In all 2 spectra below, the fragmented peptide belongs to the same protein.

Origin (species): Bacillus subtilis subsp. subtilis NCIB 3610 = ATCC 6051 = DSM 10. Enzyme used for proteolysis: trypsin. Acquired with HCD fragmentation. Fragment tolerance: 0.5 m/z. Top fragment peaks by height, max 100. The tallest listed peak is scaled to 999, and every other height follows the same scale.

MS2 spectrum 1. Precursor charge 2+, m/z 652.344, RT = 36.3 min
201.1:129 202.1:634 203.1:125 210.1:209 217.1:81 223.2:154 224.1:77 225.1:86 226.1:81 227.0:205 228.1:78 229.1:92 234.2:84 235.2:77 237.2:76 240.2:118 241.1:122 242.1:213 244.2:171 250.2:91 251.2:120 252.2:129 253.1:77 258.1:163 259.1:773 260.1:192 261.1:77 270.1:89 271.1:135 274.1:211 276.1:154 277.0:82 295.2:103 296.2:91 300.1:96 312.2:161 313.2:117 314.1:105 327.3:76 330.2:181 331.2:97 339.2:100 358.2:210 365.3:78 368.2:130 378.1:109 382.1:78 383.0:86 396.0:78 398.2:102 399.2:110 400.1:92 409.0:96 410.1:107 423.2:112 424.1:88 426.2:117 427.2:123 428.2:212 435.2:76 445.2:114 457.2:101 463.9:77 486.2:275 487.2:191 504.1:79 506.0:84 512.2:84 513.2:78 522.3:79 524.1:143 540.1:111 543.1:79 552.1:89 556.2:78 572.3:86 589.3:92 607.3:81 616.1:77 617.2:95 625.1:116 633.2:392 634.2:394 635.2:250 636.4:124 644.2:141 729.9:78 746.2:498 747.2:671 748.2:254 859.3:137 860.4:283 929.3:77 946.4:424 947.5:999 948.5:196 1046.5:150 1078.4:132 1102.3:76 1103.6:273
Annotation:
- y2+ +HR, 312.2
- y3+ +S, 399.2
- y4+ +S, 486.2
- y5+ +F, 633.2
- y6+ +L, 746.2
- y8+ +SI, 946.4
- b2+ +NS, 202.1
- b3+ +G, 259.1
- b4+ +V, 358.2
- b5+ +S, 445.2
- y3-NH3+, 382.1
- b3-H2O+, 241.1
- b3-NH3+, 242.1
- b5-H2O+, 427.2
- b5-NH3+, 428.2
- a4+, 330.2
Leading candidate: NSGVSILFSSHR (99%)

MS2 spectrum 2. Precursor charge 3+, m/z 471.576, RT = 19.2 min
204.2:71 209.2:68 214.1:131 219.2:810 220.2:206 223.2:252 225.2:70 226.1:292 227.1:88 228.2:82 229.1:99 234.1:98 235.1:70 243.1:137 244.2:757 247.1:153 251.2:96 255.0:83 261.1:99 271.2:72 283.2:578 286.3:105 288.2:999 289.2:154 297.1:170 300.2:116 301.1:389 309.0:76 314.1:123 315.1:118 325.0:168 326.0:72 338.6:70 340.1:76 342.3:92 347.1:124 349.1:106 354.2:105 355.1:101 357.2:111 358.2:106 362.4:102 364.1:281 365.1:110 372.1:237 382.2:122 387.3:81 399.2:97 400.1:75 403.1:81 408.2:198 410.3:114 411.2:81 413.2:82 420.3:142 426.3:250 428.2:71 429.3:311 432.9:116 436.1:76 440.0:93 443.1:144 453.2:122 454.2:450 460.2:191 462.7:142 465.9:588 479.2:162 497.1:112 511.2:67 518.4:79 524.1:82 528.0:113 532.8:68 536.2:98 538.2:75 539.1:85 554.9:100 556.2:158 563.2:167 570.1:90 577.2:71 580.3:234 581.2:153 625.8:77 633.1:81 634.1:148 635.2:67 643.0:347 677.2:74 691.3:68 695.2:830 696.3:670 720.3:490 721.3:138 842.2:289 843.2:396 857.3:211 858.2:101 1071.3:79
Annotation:
- y2+ +LR, 288.2
- y3+ +D, 403.1
- y4+ +D, 518.4
- y5+ +D, 633.1
- y6+ +S, 720.3
- y7+ +H, 857.3
- y7++, 429.3
- y9+ +TI, 1071.3
- y9++, 536.2
- y11++ +NV, 643.0
- b2+ +KN, 243.1
- b3+ +V, 342.3
- b4+ +T, 443.1
- b5+ +I, 556.2
- b6++ +H, 347.1
- b10++, 563.2
- y2-NH3+, 271.2
- b2-H2O+, 225.2
- b5-H2O+, 538.2
- a3+, 314.1
- parent-H2O+++, 465.9
- y6+ isotope, 721.3
- y7+ isotope, 858.2
Leading candidate: KNVTIHSDDDLR (99%)

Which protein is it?
Uncharacterized ABC transporter ATP-binding protein YhaQ (yhaQ, C0SPB4).

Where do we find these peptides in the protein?
NSGVSILFSSHR (177-188), KNVTIHSDDDLR (223-234).

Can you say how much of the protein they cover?
24 of 298 residues (8%).